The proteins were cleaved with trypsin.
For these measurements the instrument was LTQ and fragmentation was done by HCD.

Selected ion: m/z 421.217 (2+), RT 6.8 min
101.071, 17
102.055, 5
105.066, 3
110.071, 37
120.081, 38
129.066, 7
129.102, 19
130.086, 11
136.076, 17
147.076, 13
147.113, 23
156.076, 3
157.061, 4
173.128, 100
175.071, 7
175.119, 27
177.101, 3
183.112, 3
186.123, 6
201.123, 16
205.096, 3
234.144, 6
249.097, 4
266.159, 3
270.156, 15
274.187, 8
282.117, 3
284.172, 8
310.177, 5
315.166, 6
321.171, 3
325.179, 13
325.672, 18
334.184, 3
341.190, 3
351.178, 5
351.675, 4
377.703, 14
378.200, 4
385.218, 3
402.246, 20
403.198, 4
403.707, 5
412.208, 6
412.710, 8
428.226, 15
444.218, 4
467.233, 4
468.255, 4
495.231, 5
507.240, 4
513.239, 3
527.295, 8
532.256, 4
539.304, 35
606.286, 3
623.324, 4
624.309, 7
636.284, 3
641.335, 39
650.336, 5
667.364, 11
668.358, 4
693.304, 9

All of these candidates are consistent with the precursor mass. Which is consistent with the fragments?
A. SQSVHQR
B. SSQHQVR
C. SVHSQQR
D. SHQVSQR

B. Number of matched b and y ions: 4 for A, 9 for B, 2 for C and 2 for D.

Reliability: almost certain, 99%
Assignments: 101.071 imm Q; 110.071 imm H; 147.076 a2; 157.061 b2-H2O; 175.071 b2; 175.119 y1; 270.156 y4 2+; 274.187 y2; 325.672 y5-NH3 2+; 334.184 y5 2+; 377.703 y6 2+; 385.218 y3-NH3; 402.246 y3; 412.208 p-H2O 2+; 539.304 y4; 650.336 y5-NH3; 667.364 y5